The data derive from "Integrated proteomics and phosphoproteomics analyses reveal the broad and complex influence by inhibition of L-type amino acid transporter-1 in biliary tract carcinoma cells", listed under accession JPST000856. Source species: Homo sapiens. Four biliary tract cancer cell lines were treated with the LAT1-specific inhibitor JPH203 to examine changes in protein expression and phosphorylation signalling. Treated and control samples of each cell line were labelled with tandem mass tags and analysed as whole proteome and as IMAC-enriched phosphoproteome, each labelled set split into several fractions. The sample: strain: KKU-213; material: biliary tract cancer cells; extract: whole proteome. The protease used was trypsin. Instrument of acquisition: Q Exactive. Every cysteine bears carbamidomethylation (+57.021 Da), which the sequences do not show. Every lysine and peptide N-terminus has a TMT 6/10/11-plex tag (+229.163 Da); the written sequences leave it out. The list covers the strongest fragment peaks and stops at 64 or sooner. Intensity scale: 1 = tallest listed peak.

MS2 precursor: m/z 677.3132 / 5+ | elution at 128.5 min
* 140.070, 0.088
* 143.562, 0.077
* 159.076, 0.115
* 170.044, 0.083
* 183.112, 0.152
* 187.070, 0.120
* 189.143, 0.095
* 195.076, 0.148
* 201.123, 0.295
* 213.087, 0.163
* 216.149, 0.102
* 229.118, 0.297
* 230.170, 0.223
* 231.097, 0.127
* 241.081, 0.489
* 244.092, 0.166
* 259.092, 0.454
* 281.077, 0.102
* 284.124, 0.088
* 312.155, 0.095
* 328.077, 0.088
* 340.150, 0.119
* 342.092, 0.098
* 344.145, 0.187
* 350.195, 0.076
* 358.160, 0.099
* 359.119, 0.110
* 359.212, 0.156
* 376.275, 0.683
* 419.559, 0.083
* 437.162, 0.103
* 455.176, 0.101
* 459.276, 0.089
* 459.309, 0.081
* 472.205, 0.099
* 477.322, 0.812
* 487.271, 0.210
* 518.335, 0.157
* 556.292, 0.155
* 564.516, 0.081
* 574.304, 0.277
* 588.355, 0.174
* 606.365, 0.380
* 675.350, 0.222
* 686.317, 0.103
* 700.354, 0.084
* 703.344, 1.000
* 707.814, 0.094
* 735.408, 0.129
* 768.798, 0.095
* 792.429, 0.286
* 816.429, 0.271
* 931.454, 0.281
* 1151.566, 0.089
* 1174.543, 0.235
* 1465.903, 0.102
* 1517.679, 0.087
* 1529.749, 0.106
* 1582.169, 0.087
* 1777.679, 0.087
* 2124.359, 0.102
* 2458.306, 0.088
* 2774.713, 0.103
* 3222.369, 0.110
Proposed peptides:
1. EQSELDQDLDDVEEVEEEETGEETK (very strong)
Mods: only the fixed ones | Elemental formula: C133[13C]8H222N30[15N]2O63 | Share of listed intensity explained: 75% | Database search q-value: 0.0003 | Source protein: Nucleosome assembly protein 1-like 1 (NAP1L1, P55209) | Observed mass: 3381.530 Da
Marked peaks: int TG (159.08); int GE (187.07); int LD-CO (201.12); int ET-H2O (213.09); int LD (229.12); whole tag (230.17); int ET (231.10); int EE-H2O (241.08); int DQ (244.09); int EE (259.09); int ELD-H2O (340.15); int DLD (344.15); int ELD (358.16); int DQD (359.12); b1 (359.21); y1 (376.28); a2 (459.28); y2-H2O (459.31); int LDQD (472.21); y2 (477.32); b2 (487.27); b3-H2O (556.29); b3 (574.30); y3-H2O (588.36); y3 (606.37); a4 (675.35); b4-NH3 (686.32); b4 (703.34); y4 (735.41); y5 (792.43); b5 (816.43); b6 (931.45); y8 (1151.57); b8 (1174.54); b11 (1517.68)